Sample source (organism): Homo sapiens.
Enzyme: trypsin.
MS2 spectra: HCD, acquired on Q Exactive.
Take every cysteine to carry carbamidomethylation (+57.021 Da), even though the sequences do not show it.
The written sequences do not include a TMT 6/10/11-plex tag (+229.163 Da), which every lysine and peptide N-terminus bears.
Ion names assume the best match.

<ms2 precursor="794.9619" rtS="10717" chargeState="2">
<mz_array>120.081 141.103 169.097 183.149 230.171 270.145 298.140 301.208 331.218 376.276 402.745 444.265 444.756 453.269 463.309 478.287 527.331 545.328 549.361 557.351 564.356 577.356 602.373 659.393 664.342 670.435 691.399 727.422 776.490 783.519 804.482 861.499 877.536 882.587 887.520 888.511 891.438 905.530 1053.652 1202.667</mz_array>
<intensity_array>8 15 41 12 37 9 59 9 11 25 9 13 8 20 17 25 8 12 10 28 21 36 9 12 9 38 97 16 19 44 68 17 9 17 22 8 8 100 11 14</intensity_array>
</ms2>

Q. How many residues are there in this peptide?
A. The peptide is 13 residues long.

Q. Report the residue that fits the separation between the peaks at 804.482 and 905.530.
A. The spacing of 101.048 matches threonine (T), whose residue mass is 101.048.

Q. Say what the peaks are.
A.
- F immonium, 120.081
- internal-PA-CO, 141.103
- internal-PA, 169.097
- cleaved tag, 230.171
- internal-TPA, 270.145
- internal-PAE, 298.140
- b1, 331.218
- b2, 478.287
- a3, 549.361
- b3, 577.356
- b4, 691.399
- a5, 776.490
- b5, 804.482
- a6, 877.536
- b6-H2O, 887.520
- b6-NH3, 888.511
- b6, 905.530
- b9, 1202.667

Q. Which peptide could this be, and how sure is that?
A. TFVNITPAEVGVL (high)

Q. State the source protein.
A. Profilin-1 (PFN1, P07737), residues 39 to 51.